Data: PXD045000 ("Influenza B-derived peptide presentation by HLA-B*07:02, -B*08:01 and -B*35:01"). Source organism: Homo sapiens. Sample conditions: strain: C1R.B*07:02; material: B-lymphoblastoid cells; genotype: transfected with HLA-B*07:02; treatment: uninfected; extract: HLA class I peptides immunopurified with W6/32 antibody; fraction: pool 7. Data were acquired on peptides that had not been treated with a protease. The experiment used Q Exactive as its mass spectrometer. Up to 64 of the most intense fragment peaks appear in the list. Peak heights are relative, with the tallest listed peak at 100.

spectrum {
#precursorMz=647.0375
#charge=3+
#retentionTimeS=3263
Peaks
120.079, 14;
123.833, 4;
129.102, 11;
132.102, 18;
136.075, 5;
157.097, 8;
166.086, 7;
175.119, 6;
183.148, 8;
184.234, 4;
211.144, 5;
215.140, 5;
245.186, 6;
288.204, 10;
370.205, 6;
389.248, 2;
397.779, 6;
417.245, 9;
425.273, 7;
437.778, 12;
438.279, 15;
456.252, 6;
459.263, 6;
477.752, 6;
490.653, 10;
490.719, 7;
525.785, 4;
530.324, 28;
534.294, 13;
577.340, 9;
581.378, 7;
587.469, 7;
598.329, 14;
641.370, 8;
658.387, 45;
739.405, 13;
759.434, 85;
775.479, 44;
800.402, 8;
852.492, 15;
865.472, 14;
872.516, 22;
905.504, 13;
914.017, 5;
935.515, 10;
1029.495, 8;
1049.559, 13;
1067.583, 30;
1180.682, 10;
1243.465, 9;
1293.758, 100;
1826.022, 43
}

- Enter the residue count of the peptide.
  17 residues.

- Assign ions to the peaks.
  internal-VG-CO 129.102, internal-VG 157.097, y1 175.119, a2 183.148, b2 211.144, internal-LT 215.140, y2 288.204, b7 2+ 370.205, y3 417.245, b10-NH3 2+ 525.785, y4 530.324, b10 2+ 534.294, b12 2+ 641.370, y5 658.387, b7 739.405, y6 759.434, b8 852.492, y7 872.516, b9-H2O 935.515, b10-H2O 1049.559, b10 1067.583, b11 1180.682, y16 1826.022

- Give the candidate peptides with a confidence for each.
  LPSRVGELTNLTQIELR
Confidence: 0.99
Also possible: none

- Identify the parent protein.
  Volume-regulated anion channel subunit LRRC8A (LRRC8A, Q8IWT6), residues 746 to 762.

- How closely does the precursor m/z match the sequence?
  Computed m/z 647.0372, giving +0.4 ppm error.